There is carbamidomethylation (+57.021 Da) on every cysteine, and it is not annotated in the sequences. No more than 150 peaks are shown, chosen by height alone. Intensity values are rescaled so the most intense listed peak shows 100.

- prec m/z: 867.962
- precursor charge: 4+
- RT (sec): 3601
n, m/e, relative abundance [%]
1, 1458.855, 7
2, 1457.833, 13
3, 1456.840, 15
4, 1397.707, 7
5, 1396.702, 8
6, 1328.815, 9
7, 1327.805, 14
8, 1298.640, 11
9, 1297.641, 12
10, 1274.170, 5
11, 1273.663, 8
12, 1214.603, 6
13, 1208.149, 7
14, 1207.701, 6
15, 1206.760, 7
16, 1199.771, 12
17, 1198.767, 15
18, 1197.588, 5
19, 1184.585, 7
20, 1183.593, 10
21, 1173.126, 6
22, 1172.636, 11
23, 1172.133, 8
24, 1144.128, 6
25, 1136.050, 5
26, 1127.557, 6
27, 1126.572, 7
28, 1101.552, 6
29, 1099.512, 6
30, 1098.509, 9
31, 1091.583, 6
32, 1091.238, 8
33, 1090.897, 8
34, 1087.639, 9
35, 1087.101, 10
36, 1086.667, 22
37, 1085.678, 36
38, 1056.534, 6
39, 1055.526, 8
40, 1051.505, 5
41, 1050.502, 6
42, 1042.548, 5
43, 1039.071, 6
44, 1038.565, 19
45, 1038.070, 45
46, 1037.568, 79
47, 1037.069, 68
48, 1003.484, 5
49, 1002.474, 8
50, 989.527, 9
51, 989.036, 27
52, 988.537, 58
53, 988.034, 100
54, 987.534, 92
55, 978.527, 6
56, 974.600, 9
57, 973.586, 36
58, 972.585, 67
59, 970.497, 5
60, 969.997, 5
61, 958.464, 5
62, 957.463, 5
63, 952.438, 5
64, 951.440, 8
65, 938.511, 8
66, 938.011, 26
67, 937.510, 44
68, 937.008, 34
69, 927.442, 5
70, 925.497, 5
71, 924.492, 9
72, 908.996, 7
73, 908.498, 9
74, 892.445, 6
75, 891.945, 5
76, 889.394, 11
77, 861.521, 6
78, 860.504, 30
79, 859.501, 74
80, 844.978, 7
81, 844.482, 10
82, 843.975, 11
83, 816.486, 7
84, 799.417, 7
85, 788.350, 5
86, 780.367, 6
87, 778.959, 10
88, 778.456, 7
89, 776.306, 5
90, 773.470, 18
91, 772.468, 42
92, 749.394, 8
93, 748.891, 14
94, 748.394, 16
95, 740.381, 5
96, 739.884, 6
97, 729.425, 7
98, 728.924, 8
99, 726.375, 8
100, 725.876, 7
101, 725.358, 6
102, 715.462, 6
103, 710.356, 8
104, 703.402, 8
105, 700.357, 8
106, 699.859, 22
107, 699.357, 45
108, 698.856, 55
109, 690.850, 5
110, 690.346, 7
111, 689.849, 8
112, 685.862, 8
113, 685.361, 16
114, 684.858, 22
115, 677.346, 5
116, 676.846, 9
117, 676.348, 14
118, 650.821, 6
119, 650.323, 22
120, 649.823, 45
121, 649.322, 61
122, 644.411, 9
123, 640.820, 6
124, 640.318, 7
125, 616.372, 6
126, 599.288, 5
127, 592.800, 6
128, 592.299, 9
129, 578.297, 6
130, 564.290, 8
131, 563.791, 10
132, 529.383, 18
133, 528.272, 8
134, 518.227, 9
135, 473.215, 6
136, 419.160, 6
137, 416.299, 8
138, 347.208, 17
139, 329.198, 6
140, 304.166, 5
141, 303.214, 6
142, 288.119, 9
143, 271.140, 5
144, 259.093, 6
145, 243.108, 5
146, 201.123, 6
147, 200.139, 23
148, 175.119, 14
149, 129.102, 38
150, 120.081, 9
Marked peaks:
| m/z | ion |
|---|---|
| 120.081 | immonium F |
| 200.139 | b2 |
| 201.123 | VT internal |
| 243.108 | AGN internal |
| 259.093 | EE internal |
| 271.140 | b7^3 |
| 288.119 | TGE internal |
| 329.198 | b3-H2O |
| 347.208 | b3 |
| 419.160 | TGEM internal |
| 528.272 | b9^2 |
| 529.383 | y5 |
| 563.791 | b10^2 |
| 564.290 | b10^2 iso1 |
| 578.297 | PEHTI internal |
| 592.299 | b11^2 |
| 592.800 | b11^2 iso1 |
| 640.318 | b12-H2O^2 |
| 640.820 | b12-H2O^2 iso1 |
| 644.411 | y6 |
| 649.322 | b12^2 |
| 649.823 | b12^2 iso1 |
| 650.323 | b12^2 iso2 |
| 650.821 | b12^2 iso3 |
| 689.849 | b13-H2O^2 |
| 690.346 | b13-H2O^2 iso1 |
| 690.850 | b13-H2O^2 iso2 |
| 698.856 | b13^2 |
| 699.357 | b13^2 iso1 |
| 699.859 | b13^2 iso2 |
| 700.357 | b13^2 iso3 |
| 710.356 | b6 |
| 728.924 | y14^2 |
| 729.425 | y14^2 iso1 |
| 739.884 | b14-NH3^2 |
| 740.381 | b14-NH3^2 iso1 |
| 748.394 | b14^2 |
| 748.891 | b14^2 iso1 |
| 749.394 | b14^2 iso2 |
| 772.468 | y8 |
| 773.470 | y8 iso1 |
| 778.456 | y15^2 |
| 778.959 | y15^2 iso1 |
| 843.975 | y16^2 |
| 844.482 | y16^2 iso1 |
| 844.978 | y16^2 iso2 |
| 859.501 | y9 |
| 860.504 | y9 iso1 |
| 891.945 | b17^2 |
| 892.445 | b17^2 iso1 |
| 908.498 | y17^2 |
| 908.996 | y17^2 iso1 |
| 924.492 | b8 |
| 925.497 | b8 iso1 |
| 937.008 | y18^2 |
| 937.510 | y18^2 iso1 |
| 938.011 | y18^2 iso2 |
| 938.511 | y18^2 iso3 |
| 957.463 | b18^2 |
| 972.585 | y10 |
| 973.586 | y10 iso1 |
| 978.527 | y19-H2O^2 |
| 987.534 | y19^2 |
| 988.034 | y19^2 iso1 |
| 988.537 | y19^2 iso2 |
| 989.036 | y19^2 iso3 |
| 1037.069 | y20^2 |
| 1037.568 | y20^2 iso1 |
| 1038.070 | y20^2 iso2 |
| 1038.565 | y20^2 iso3 |
| 1055.526 | b9 |
| 1056.534 | b9 iso1 |
| 1085.678 | y11 |
| 1126.572 | b10 |
| 1136.050 | b21^2 |
| 1172.133 | y23^2 |
| 1172.636 | y23^2 iso1 |
| 1183.593 | b11 |
| 1198.767 | y12 |
| 1199.771 | y12 iso1 |
| 1297.641 | b12 |
| 1298.640 | b12 iso1 |
| 1327.805 | y13 |
| 1328.815 | y13 iso1 |
| 1396.702 | b13 |
| 1397.707 | b13 iso1 |
| 1456.840 | y14 |
| 1457.833 | y14 iso1 |
Proposed peptides:
1. AKFPEHTIMAGNVVTGEMVEELILSGADIIKVG (99%)
Mods: none; Formula: C154H254N38O48S2; Explained intensity: 77%; Bonds covered: 24 of 32; Neutral mass: 3467.819 Da; Stretches of unproven order: A1-K2, P4-H6, G26-A27, I29-G33

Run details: The analysed material came from Homo sapiens. Fragmentation | HCD.